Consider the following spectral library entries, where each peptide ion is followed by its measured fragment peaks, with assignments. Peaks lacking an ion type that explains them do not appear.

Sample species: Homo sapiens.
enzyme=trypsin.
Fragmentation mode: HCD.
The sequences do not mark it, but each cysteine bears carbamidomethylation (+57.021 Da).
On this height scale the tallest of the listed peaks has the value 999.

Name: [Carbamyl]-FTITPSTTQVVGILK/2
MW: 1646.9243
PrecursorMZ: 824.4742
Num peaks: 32
101.07 42 imm Q
120.08 213 imm F
129.10 66 y1-H2O
130.09 44 y1-NH3
147.11 86 y1
163.09 159 a1
171.11 19 internal GI
185.09 41 internal PS
187.14 100 internal TI-CO
191.08 262 b1
215.14 214 internal TI
260.20 85 y2
264.13 44 a2
274.12 438 b2-H2O
292.13 572 b2
316.19 180 internal TIT
377.22 56 a3
387.20 316 b3-H2O
405.21 251 b3
430.30 110 y4
488.25 62 b4-H2O
506.26 240 b4
515.25 48 internal PSTTQ
529.37 86 y5
571.84 210 y11²⁺
614.31 69 internal PSTTQV
622.37 90 y12²⁺
628.44 32 y6
857.54 20 y8
1045.62 56 y10
1142.68 999 y11
1243.73 354 y12
Est. probability: 99%